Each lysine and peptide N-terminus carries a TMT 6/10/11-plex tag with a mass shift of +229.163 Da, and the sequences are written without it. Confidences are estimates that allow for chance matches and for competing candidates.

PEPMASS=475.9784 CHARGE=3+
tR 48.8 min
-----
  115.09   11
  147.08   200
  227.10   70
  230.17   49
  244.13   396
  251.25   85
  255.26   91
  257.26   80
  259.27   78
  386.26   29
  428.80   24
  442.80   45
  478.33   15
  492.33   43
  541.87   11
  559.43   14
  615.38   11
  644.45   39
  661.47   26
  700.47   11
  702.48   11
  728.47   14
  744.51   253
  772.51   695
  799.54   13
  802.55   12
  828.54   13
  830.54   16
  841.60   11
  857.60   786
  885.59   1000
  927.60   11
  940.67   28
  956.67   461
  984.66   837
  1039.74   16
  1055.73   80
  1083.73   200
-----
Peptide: KGQLVVVPQ
ID confidence: 0.99
Modifications: only the fixed ones
Monoisotopic mass: 1424.9121 Da
Intensity explained: 88%
Bond coverage: 7 of 8
Peptide ends: one end was not made by the enzyme
Residues whose order the peaks leave open: K1-G2
Peak annotations: 147.08 y1, 227.10 y2-NH3, 230.17 cleaved tag, 244.13 y2, 559.43 a1, 644.45 b2, 744.51 a3, 772.51 b3, 857.60 a4, 885.59 b4, 956.67 a5, 984.66 b5, 1055.73 a6, 1083.73 b6

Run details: Sample source (organism): Lathyrus oleraceus subsp. oleraceus. Experimental condition: material: seed protein isolate. Digested with trypsin. Acquired on Q Exactive.